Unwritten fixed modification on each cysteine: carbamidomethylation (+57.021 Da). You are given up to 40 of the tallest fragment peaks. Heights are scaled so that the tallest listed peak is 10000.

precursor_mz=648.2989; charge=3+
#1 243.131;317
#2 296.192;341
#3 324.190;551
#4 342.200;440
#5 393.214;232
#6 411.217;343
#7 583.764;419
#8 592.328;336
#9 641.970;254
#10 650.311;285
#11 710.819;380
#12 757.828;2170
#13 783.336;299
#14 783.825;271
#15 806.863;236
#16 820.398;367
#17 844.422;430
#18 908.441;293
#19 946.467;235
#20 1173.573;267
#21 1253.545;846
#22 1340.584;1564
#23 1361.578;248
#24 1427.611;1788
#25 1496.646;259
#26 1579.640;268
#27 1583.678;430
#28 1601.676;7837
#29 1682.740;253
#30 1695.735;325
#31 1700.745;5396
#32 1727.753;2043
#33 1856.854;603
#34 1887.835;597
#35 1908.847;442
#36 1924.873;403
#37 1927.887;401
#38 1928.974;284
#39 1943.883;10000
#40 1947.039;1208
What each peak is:
b2: 243.13
b3-H2O: 324.19
b3: 342.20
b4-H2O: 411.22
y11++: 583.76
y15++: 757.83
y7: 820.40
y12: 1253.55
y13: 1340.58
y14: 1427.61
y15-H2O: 1496.65
y16-H2O: 1583.68
y16: 1601.68
y17-H2O: 1682.74
y17: 1700.75
Sequence: ELVSSSSSGSDSDSEVDKK
Probability: 0.90
Other candidates: none in contention
Mods: none; Chemical formula: C76H127N21O38; Mass error: +5.0 ppm; Matched intensity: 53%; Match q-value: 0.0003; Precursor neutral mass: 1941.875 Da

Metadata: Species of origin: Homo sapiens. Conditions of this sample: strain: Caco-2; material: cells. The digestion used trypsin. MS/MS acquired on Q Exactive. The peak lists were processed by MaxQuant, which moves fragments of known charge to their 1+ m/z.